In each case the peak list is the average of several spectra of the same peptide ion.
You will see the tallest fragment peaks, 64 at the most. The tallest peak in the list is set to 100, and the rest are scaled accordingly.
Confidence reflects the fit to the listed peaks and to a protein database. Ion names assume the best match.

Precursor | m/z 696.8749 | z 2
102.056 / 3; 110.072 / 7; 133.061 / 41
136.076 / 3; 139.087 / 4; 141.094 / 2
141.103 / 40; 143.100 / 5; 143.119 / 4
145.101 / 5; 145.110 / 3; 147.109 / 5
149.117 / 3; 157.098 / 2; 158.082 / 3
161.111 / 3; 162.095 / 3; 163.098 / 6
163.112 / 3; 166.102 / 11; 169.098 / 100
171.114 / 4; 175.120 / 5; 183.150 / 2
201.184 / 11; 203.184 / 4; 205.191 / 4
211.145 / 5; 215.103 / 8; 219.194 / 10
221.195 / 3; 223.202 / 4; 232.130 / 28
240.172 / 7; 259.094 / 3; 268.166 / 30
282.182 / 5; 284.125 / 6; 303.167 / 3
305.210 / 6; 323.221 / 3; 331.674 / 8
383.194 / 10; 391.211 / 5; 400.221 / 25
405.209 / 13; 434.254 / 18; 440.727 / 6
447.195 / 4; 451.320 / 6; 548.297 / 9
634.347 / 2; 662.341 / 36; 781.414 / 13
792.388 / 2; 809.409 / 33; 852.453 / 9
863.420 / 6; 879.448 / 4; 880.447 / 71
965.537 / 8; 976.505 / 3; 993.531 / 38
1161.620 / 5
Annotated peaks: 133.061 is y1 +N; 232.130 is y2 +V; 303.167 is y3 +A; 400.221 is y4 +P; 434.254 is b1 +(+304.21)-E; 548.297 is b2 +N; 662.341 is b3 +N; 809.409 is b4 +F; 880.447 is b5 +A; 993.531 is b6 +L; 1161.620 is b8 +PA; 215.103 is y2-NH3; 383.194 is y4-NH3; 792.388 is b4-NH3; 863.420 is b5-NH3; 976.505 is b6-NH3; 634.347 is a3; 781.414 is a4; 852.453 is a5; 965.537 is a6; 141.103 is int. PA-CO; 143.119 is int. AV-CO; 169.098 is int. PA; 171.114 is int. AV; 183.150 is int. LP-CO; 211.145 is int. LP; 268.166 is int. PAV; 282.182 is int. ALP; 447.195 is int. NNFA; 102.056 is imm. E; 305.210 is cleaved tag
Possible sequences: {"(+304.21)-ENNFALPAVN": "high"}
Chemical formula: C55[13C]7H97N16[15N]O19
Theoretical neutral mass: 1391.7352 Da
Share of listed intensity explained: 77%
Bonds covered: 9 of 9
Source protein: Fructose-bisphosphate aldolase class 2 (fbaA, P0AB71)
Location: 27-36

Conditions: This one is from Escherichia coli. These are HCD spectra.